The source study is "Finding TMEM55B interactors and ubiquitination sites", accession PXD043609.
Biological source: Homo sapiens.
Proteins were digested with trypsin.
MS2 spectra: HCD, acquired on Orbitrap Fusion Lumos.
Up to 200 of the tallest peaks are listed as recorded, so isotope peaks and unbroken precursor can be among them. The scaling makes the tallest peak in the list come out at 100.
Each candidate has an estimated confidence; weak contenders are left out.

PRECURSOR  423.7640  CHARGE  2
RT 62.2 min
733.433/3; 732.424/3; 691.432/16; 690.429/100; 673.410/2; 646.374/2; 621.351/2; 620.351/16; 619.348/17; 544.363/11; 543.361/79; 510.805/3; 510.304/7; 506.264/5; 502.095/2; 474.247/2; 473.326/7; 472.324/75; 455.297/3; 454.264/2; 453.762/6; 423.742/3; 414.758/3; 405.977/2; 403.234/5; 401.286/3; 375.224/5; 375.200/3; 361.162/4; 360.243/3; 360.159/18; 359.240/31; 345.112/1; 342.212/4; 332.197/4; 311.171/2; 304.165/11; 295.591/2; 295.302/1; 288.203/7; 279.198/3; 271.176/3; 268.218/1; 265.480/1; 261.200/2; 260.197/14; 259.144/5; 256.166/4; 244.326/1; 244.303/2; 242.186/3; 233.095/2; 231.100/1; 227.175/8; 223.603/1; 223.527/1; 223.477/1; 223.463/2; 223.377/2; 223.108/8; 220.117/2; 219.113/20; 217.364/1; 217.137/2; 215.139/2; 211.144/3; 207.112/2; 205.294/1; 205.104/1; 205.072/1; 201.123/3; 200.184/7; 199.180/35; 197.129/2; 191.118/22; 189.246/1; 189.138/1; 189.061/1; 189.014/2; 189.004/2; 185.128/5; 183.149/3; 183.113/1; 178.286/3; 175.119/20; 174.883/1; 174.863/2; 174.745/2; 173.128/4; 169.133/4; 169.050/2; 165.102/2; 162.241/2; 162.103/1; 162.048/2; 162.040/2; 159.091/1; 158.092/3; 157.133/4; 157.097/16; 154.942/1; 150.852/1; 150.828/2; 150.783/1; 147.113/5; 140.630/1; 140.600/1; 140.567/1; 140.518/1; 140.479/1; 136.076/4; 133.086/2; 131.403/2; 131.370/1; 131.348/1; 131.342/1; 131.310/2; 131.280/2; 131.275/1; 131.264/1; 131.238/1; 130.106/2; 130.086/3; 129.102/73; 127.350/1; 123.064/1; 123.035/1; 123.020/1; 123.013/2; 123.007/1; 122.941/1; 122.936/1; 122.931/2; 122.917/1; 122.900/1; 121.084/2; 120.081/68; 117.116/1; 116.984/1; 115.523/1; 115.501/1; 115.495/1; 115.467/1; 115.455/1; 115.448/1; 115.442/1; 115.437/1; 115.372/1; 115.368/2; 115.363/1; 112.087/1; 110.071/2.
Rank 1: GVFALALR
Estimated probability: 99%
Modifications: none
Formula: C40H67N11O9
Error: +1.3 ppm
Matched intensity: 64%
Backbone bonds with an ion: 6 of 7
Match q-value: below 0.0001
Order taken from the database: G1-V2
Peaks accounted for: immonium R-NH3 at 112.087; immonium F at 120.081; immonium F iso1 at 121.084; a2 at 129.102; a2 iso1 at 130.106; b2 at 157.097; int AL-CO at 157.133; y1-NH3 at 158.092; y1 at 175.119; int AL at 185.128; int FA-CO at 191.118; int FA at 219.113; int FA iso1 at 220.117; int ALA at 256.166; y2-NH3 at 271.176; y2 at 288.203; b3 at 304.165; int FAL at 332.197; y3-NH3 at 342.212; y3 at 359.240; y3 iso1 at 360.243; b4 at 375.200; int FALA at 403.234; prec-H2O(2+) at 414.758; y4-NH3 at 455.297; y4 at 472.324; y4 iso1 at 473.326; y5 at 543.361; y5 iso1 at 544.363; y6 at 690.429; y6 iso1 at 691.432